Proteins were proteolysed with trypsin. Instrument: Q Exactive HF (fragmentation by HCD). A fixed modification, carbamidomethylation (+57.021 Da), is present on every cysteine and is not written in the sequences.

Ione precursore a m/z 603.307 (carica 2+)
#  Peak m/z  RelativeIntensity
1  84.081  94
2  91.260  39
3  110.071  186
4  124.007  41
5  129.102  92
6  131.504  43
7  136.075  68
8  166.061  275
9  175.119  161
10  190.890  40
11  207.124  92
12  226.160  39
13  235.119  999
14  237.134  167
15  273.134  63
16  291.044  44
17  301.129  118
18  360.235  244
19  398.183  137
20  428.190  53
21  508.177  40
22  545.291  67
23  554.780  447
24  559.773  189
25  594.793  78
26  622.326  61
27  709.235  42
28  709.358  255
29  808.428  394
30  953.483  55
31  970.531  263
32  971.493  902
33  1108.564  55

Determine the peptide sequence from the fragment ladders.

The precursor m/z of 603.307 at charge 2+ translates to a neutral mass of 1204.599 Da.

In the y series, reading runs from the C-terminus and begins at water plus a proton (19.018):
y1 175.119: +156.101 = R
y3 360.235: +185.116 = a gap consistent with G + K
y5 622.326: +262.091 = a gap consistent with D + F, or M + M
y6 709.358: +87.032 = S
y7 808.428: +99.070 = V
y8 971.493: +163.065 = Y
y9 1108.564: +137.071 = H
Mass difference, last y ion to MH+: 97.04 = P

In the b series, reading runs from the N-terminus and begins at a proton (1.007):
b2 235.119: +234.112 = a gap consistent with A + Y, or F + S, or H + P
b3 398.183: +163.064 = Y

Putting the steps together: PHYVS<gap 262.091><gap 185.116>R. This is not a full sequence.

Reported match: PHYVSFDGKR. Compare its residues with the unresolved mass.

262.091: FD, 262.095 by calculation
185.116: GK, 185.116 by calculation
Peptide mass: 1204.599 Da (calculated).

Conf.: firm, 99%
Fragment annotation: immonium K-NH3 = 84.081, immonium H = 110.071, immonium Y = 136.075, y1 = 175.119, a2 = 207.124, b2 = 235.119, internal HY-CO = 273.134, internal HY = 301.129, y3 = 360.235, b3 = 398.183, y9²⁺ = 554.780, precursor-NH3²⁺ = 594.793, y5 = 622.326, y6 = 709.358, y7 = 808.428, y8-H2O = 953.483, y8 = 971.493, y9 = 1108.564